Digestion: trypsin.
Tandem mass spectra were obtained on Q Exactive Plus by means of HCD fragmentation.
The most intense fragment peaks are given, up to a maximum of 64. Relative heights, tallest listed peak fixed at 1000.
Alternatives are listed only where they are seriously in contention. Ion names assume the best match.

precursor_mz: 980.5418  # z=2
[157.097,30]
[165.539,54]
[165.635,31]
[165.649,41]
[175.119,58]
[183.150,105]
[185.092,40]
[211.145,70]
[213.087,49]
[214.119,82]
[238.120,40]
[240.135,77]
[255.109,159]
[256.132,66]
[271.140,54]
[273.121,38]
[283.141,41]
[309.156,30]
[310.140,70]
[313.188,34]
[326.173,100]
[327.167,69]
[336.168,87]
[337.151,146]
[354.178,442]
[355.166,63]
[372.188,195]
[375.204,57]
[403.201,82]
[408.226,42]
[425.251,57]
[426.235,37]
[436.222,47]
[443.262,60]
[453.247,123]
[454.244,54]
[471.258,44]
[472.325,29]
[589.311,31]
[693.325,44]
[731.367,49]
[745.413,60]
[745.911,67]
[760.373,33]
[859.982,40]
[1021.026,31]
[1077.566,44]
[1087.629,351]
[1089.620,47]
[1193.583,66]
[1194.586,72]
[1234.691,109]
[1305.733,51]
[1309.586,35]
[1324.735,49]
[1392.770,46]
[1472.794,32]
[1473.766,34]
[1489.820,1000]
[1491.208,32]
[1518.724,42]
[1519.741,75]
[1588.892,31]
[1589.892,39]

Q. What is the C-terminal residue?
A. That is arginine (R).

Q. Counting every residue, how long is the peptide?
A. 18 residues in total.

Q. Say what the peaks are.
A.
y1 +R 175.119
y4 +LAL 472.325
y9 1087.629
y10 +F 1234.691
y11 +A 1305.733
y12 +S 1392.770
y13 +P 1489.820
y13(2+) 745.413
y14 +V 1588.892
b2 +VN 214.119
b3 +G 271.140
b4 +T 372.188
b5 +V 471.258
y13-17 1472.794
b4-18 354.178
b4-17 355.166
b5-18 453.247
a5 443.262
internal-PS-28 157.097
internal-PS 185.092
internal-PSA-18 238.120
internal-NGT-18 255.109
internal-PSA 256.132
internal-NGT 273.121
internal-QLA 313.188
internal-PSAF 403.201
y13(2+) isotope 745.911
y14 isotope 1589.892

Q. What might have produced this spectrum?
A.
#1 VNGTVPSAFPNLYQLALR [almost certain, 99%]

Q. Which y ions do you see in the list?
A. y1, y4, y9, y10, y11, y12, y13 and y14.

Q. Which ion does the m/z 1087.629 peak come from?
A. m/z 1087.629 is y9: the last 9 residues (PNLYQLALR), charge 1+.

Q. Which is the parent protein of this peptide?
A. MAGE family member B1 (Mageb1, Q60761), residues 335 to 352 (other genes whose proteins hold it: 4).